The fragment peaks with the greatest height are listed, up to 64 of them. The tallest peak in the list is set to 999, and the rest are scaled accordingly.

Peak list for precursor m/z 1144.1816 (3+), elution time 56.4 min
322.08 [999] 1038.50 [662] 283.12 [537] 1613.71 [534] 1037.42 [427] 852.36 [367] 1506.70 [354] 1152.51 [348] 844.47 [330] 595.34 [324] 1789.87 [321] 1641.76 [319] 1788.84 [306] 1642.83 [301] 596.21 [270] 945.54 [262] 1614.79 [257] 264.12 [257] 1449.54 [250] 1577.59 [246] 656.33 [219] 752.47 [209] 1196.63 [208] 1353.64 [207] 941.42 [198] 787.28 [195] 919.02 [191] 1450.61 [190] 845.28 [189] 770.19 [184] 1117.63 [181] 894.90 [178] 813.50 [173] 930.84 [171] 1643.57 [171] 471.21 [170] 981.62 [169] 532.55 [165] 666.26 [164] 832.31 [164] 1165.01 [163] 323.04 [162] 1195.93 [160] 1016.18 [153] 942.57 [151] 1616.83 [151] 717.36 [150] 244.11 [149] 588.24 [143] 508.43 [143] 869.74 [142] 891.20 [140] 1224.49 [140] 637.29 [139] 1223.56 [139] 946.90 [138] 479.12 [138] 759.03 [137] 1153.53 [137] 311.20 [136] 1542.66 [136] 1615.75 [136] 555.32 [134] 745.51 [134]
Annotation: 244.11 (a2), 322.08 (y2), 471.21 (b8++), 595.34 (y5), 666.26 (y6), 787.28 (b6), 844.47 (b7), 845.28 (b7 iso1), 852.36 (y7), 869.74 (b17++), 894.90 (y17++), 930.84 (y18++), 941.42 (b8), 942.57 (b8 iso1), 1037.42 (y9), 1038.50 (b9), 1117.63 (y22++), 1152.51 (y10), 1153.53 (y10 iso1), 1196.63 (b11 or y24++), 1223.56 (y11), 1449.54 (y13), 1450.61 (y13 iso1), 1506.70 (y14), 1641.76 (b16), 1642.83 (b16 iso1), 1788.84 (y17), 1789.87 (y17 iso1)
Proposed peptide: DRWEEAGPPSALSSSAPGQGPEADGQWASADFR isolated at M+1 (confidence 85%); something unlisted (confidence 15%)
Modified residues: none
Theoretical neutral mass: 3428.5294 Da
Share of listed intensity explained: 53%
Backbone bonds with an ion: 17 of 32
Species: Homo sapiens
Measured neutral mass: 3429.523 Da (M+1 peak)

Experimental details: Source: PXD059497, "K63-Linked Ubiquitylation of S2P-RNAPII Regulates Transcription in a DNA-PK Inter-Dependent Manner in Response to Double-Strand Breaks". In terms of species, the sample is from Homo sapiens. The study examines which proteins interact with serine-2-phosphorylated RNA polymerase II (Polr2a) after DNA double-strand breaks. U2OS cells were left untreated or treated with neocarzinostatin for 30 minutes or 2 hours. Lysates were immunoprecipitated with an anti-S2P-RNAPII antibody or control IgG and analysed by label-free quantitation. Conditions of this sample: strain: U2OS; material: cell lysate immunoprecipitate; treatment: neocarzinostatin; time: 2 h; antibody: control IgG; extract: immunoprecipitation, on-bead digestion. The proteins had been digested by trypsin. MS2 spectra: HCD, acquired on Orbitrap Fusion Lumos. Fragment tolerance: 0.5 m/z.